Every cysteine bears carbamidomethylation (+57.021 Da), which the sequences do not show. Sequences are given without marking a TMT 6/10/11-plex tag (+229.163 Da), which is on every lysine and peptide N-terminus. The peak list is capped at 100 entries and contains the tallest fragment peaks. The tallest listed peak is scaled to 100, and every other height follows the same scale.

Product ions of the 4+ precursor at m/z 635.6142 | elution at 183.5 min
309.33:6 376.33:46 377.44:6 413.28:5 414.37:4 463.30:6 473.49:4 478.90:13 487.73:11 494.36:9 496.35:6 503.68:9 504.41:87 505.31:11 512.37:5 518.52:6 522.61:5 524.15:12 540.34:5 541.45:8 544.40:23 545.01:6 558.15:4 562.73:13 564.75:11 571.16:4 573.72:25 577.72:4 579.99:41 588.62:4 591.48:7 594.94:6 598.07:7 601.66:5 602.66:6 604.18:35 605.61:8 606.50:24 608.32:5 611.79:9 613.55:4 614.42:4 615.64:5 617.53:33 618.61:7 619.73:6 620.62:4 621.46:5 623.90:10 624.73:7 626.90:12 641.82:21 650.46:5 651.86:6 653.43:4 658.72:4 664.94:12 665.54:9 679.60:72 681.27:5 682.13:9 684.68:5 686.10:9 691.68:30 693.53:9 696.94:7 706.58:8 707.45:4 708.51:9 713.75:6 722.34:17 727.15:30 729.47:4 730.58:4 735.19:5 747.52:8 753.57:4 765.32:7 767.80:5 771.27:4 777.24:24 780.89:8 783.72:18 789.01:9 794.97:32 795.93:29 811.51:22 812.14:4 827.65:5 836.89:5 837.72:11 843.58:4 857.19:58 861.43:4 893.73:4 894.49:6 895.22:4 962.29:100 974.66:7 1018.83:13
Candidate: QLSDTSIIAVASHCPLLQK [very high, 99%]
Intensity explained: 46%
Bond coverage: 12 of 18
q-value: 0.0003
Protein match: F-box/LRR-repeat protein 17 (FBXL17, Q9UF56)
Protein positions: 424-442
Measured neutral mass: 2538.428 Da
Fragment assignments: 376.33 is y1+ | 504.41 is y2+ | 617.53 is y3+ | 827.65 is y5+ | 494.36 is y6++ | 606.50 is y8++ | 641.82 is y9++ | 691.68 is y10++ | 727.15 is y11++ | 783.72 is y12++ | 861.43 is b6+ | 974.66 is b7+ | 579.99 is b9++ | 664.94 is b11++ | 708.51 is b12++ | 777.24 is b13++ | 857.19 is b14++ | 962.29 is b16++ | 1018.83 is b17++ | 377.44 is y1+ iso1 | 505.31 is y2+ iso1 | 618.61 is y3+ iso1

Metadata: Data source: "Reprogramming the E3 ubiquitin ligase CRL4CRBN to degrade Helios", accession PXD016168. Species of origin: Homo sapiens. Sample conditions: run type: fraction series; strain: Jurkat; material: cells; health: T-cell acute lymphoblastic leukemia cell line; time: 4 hours; tmt channels: vehicle (DMSO) x3, ALV1 1 µM, ALV2 1 µM; fraction: 12. The proteins had been digested by trypsin. Instrument = Orbitrap Fusion Lumos; fragmentation = CID. MS2 resolution: low (0.5 m/z tolerance).